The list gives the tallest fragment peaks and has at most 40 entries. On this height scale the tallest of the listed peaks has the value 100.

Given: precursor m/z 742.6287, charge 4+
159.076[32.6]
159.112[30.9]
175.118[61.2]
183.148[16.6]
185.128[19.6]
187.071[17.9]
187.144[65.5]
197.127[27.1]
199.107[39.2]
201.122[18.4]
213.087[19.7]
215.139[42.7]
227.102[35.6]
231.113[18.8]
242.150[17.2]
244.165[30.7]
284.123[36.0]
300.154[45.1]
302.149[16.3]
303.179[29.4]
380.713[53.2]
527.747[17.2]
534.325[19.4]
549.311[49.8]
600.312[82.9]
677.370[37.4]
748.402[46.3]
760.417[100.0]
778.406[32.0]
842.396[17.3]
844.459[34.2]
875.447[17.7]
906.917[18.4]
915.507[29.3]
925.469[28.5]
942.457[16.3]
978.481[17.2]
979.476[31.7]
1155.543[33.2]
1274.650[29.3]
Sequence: TLVQGAIMEGLVMPDTYADTLAQFVGAR
Match probability: 60%
Not ruled out: something unlisted (40%)
Assignments: y1+ (175.118), a2+ (187.144), b2-H2O+ (197.127), b2+ (215.139), internal GAI (242.150), internal EGL (300.154), y3+ (303.179), y5+ (549.311), y6+ (677.370), y7+ (748.402), y8-NH3+ (844.459), b9-H2O+ (925.469)
Further peaks fit a co-eluting peptide: TGGPISGHFEATPEGAGVSFATHIVDAEVDPETGKTK (5+, m/z 742.77): b2+ (159.076), y5+ (534.325), y7+ (760.417), y8+ (875.447), b12+ (1155.543)

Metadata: The study's record names Alteromonas macleodii and Ruegeria pomeroyi DSS-3. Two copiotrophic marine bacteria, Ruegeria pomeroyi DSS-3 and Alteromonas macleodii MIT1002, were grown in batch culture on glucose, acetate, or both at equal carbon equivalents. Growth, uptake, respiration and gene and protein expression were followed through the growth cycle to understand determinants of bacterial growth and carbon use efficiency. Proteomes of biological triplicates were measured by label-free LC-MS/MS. Recorded for this sample: strain: DSS-3; material: cells; medium: glucose + acetate. Proteolysis: trypsin. Instrument for these spectra: Orbitrap Fusion.